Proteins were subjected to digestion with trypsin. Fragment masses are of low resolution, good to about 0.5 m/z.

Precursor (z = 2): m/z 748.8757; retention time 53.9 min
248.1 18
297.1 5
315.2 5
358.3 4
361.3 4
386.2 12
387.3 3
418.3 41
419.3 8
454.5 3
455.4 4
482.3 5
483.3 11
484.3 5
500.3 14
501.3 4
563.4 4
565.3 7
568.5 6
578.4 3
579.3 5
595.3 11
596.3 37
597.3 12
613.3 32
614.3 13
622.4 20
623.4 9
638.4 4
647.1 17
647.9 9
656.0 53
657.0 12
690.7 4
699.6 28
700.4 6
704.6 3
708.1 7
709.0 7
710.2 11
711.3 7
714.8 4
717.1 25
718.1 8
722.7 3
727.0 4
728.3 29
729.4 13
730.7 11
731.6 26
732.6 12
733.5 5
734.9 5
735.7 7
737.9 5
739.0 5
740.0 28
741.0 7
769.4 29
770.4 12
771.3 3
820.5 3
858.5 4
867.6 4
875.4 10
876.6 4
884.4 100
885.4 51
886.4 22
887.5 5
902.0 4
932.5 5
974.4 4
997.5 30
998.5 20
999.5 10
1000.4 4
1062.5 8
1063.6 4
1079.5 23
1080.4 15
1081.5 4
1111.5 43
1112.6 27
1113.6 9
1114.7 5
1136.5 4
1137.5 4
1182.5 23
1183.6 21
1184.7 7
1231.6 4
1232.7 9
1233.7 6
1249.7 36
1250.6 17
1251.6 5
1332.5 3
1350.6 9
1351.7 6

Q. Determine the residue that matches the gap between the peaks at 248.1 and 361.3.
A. The interval measures 113.2 and matches leucine or isoleucine (L/I), residue mass 113.1.

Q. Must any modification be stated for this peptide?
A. Yes, the peptide has oxidation on M8.

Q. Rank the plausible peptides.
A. VSQANIDM[Oxidation]GFGITK, probability 99%

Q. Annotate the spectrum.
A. 248.1 = y2 | 297.1 = b3-18 | 315.2 = b3 | 358.3 = a4 | 361.3 = y3 | 386.2 = b4 | 387.3 = b4 M+1 | 418.3 = y4 | 419.3 = y4 M+1 | 482.3 = b5-18 | 483.3 = b5-17 | 500.3 = b5 | 501.3 = b5 M+1 | 565.3 = y5 | 595.3 = b6-18 | 596.3 = b6-17 | 597.3 = b6-17 M+1 | 613.3 = b6 | 614.3 = b6 M+1 | 622.4 = y6 | 623.4 = y6 M+1 | 656.0 = y12^2+ | 699.6 = y13^2+ | 710.2 = b7-18 | 728.3 = b7 | 729.4 = b7 M+1 | 740.0 = parent-18^2+ | 769.4 = y7 | 770.4 = y7 M+1 | 858.5 = b8-17 | 875.4 = b8 | 876.6 = b8 M+1 | 884.4 = y8 | 885.4 = y8 M+1 | 932.5 = b9 | 997.5 = y9 | 998.5 = y9 M+1 | 1062.5 = b10-17 | 1063.6 = b10-17 M+1 | 1079.5 = b10 | 1080.4 = b10 M+1 | 1111.5 = y10 | 1112.6 = y10 M+1 | 1136.5 = b11 | 1182.5 = y11 | 1183.6 = y11 M+1 | 1231.6 = b12-18 | 1249.7 = b12 | 1250.6 = b12 M+1 | 1350.6 = b13 | 1351.7 = b13 M+1